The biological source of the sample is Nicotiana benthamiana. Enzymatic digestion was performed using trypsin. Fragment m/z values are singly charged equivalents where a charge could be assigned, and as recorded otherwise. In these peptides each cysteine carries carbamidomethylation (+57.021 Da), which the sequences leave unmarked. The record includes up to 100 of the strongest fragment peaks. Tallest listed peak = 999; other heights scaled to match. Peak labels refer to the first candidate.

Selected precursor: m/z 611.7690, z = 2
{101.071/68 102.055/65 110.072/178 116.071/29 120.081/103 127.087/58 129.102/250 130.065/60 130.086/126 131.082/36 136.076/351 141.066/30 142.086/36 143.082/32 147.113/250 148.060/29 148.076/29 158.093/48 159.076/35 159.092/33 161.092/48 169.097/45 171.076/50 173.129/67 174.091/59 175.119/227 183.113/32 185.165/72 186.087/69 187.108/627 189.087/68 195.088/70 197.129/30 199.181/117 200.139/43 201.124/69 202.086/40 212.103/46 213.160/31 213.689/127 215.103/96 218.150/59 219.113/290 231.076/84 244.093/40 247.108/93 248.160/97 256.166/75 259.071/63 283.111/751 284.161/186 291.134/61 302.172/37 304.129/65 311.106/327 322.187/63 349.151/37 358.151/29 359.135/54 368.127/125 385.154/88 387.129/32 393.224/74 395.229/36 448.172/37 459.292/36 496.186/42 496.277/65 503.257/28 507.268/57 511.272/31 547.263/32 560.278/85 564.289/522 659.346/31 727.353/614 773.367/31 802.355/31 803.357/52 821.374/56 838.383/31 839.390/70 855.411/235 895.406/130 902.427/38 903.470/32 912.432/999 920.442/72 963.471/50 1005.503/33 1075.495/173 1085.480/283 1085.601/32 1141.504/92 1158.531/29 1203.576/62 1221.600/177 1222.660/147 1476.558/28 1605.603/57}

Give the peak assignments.
101.071 → imm(Q)
120.081 → imm(F)
136.076 → imm(Y)
158.093 → y1-NH3
175.119 → y1
186.087 → internal-GQ
219.113 → internal-AF
247.108 → b2-CH4SO
283.111 → a2
304.129 → b3-CH4SO
311.106 → b2
322.187 → y2
349.151 → internal-YGQ
368.127 → b3
393.224 → y3
496.186 → b4
507.268 → y4
547.263 → y5-NH3
564.289 → y5
727.353 → y6
838.383 → y7-NH3
855.411 → y7
895.406 → y8-NH3
912.432 → y8
1075.495 → y9

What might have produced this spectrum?
* M(ox)YGQYGNAFR: firm

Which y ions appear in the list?
y1, y2, y3, y4, y5, y6, y7, y8 and y9.

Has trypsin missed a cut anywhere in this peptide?
Missed cleavages: none.

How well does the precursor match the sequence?
The m/z should be 611.7691 in theory, so the error is -0.2 ppm.

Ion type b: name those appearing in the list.
b2, b3 and b4.